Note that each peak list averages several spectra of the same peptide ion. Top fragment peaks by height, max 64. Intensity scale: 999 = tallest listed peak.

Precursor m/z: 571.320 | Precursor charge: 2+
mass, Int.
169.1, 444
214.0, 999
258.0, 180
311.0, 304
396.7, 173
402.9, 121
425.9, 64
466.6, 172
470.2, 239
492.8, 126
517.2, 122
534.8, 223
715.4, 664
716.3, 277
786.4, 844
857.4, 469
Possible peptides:
1. AAAAAAASGKPQK (fairly high, 90%)
Mods: none | Molecular formula: C48H84N16O16 | Theoretical neutral mass: 1140.6251 Da | Matched intensity: 68% | Bonds covered: 4 of 12
Fragment ions: b3+ = 214.0 | y2-NH3+ = 258.0 | a7+ = 470.2 | y7+ = 715.4 | y7+ isotope = 716.3 | y8+ = 786.4 | y9+ = 857.4

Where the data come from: The material is from Zea mays. The spectra were recorded with HCD fragmentation. Low-resolution MS/MS; allow 0.5 m/z on fragment masses.